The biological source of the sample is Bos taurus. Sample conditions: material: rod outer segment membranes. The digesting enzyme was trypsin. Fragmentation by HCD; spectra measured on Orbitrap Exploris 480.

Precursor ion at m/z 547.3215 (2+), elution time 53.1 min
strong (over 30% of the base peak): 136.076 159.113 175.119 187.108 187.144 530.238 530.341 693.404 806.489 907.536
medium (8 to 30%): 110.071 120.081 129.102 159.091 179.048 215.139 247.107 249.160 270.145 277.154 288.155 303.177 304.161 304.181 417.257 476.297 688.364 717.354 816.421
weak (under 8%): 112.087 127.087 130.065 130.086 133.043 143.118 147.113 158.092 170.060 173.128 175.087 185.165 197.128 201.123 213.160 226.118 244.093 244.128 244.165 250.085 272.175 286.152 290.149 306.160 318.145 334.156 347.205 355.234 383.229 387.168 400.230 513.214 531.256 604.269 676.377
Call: SVTIYLGK[+57.0215]R, fair, 75%
Neutral mass: 1092.628 Da
Ions assigned: 112.087 [immonium R-NH3], 136.076 [immonium Y], 158.092 [y1-NH3+], 159.113 [a2+], 173.128 [int. VT-CO], 175.119 [y1+], 187.108 [b2+], 187.144 [int. TI-CO], 197.128 [int. TI-H2O], 201.123 [int. VT], 215.139 [int. TI], 249.160 [int. IY-CO], 270.145 [b3-H2O+], 277.154 [int. IY], 288.155 [b3+], 347.205 [y5++], 383.229 [b4-H2O+], 400.230 [y3-NH3+], 417.257 [y3+], 530.341 [y4+], 676.377 [y5-NH3+], 693.404 [y5+], 806.489 [y6+], 907.536 [y7+]